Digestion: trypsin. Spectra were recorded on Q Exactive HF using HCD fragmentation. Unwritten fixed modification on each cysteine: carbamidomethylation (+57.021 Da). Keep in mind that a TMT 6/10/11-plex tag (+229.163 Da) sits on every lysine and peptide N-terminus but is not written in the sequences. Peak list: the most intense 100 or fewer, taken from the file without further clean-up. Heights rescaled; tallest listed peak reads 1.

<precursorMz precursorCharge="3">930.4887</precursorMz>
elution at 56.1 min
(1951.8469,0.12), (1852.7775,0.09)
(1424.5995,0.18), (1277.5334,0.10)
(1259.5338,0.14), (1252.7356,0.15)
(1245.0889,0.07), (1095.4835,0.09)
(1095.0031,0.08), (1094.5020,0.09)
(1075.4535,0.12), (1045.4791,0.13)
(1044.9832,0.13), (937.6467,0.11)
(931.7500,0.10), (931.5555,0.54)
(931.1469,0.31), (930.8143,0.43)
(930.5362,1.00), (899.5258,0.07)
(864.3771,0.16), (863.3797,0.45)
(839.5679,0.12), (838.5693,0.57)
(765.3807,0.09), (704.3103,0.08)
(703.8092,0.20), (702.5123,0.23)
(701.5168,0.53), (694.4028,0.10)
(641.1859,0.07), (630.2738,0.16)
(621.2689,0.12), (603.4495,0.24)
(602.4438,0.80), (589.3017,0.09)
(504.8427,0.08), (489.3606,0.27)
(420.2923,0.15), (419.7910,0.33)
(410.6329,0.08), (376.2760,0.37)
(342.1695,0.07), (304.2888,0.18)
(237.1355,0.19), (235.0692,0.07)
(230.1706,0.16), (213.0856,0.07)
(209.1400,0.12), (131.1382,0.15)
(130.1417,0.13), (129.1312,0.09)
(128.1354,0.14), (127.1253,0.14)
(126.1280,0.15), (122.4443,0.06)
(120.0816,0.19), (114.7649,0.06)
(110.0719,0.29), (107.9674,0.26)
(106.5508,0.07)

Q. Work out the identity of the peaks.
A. 110.0719 = immonium H; 120.0816 = immonium F; 126.1280 = reporter ion; 127.1253 = reporter ion; 128.1354 = reporter ion; 129.1312 = reporter ion; 130.1417 = reporter ion; 131.1382 = reporter ion; 209.1400 = internal VH-CO; 213.0856 = internal PD; 230.1706 = whole tag; 237.1355 = internal VH; 376.2760 = y1; 419.7910 = y5++; 420.2923 = y5++ M+1; 489.3606 = y2; 504.8427 = y7++; 589.3017 = b3; 602.4438 = y3; 603.4495 = y3 M+1; 701.5168 = y4; 838.5693 = y5; 839.5679 = y5 M+1; 863.3797 = b6; 864.3771 = b6 M+1; 937.6467 = y6; 1044.9832 = b17++; 1045.4791 = b17++ M+1; 1075.4535 = b8; 1094.5020 = b18++; 1095.0031 = b18++ M+1; 1252.7356 = y9; 1259.5338 = b10-H2O; 1277.5334 = b10; 1424.5995 = b11; 1852.7775 = b15; 1951.8469 = b16

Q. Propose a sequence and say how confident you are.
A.
#1 ETEGGCPDTTFIEDAVHVLLK	confident, 99%

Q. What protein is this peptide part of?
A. Ankyrin repeat and IBR domain-containing protein 1 (Ankib1, D4A731), residues 636 to 656.

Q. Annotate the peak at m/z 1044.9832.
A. It is b17++ at m/z 1044.9832: the first 17 residues (ETEGGCPDTTFIEDAVH), charge 2+.

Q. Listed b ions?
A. b3, b6, b8, b10, b11, b15, b16, b17 and b18.

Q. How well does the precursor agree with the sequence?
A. The theoretical value, m/z 930.4859, yields a relative error of +3.0 ppm.